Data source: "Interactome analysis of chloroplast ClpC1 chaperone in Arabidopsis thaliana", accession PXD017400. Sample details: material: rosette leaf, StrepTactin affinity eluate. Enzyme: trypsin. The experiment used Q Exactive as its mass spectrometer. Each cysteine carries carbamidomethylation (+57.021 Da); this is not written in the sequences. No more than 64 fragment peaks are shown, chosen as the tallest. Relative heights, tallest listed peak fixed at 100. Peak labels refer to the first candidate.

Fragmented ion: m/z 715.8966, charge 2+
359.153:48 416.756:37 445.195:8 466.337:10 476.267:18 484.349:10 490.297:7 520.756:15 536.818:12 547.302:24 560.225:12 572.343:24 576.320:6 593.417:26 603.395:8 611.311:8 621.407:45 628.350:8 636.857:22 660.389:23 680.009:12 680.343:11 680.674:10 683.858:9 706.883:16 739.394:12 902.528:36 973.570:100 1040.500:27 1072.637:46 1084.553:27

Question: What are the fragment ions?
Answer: y4 = 476.267 | y5 +A = 547.302 | y6 +L = 660.389 | y8 +NK = 902.528 | y9 +A = 973.570 | y10 +V = 1072.637 | y10 2+ = 536.818 | y11 2+ +A = 572.343 | y12 2+ +E = 636.857 | b4 = 359.153 | b11 = 1084.553 | y12-NH3 2+ = 628.350 | prec-H2O 2+ = 706.883

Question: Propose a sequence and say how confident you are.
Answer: GTEAVANKLAELSK - 99%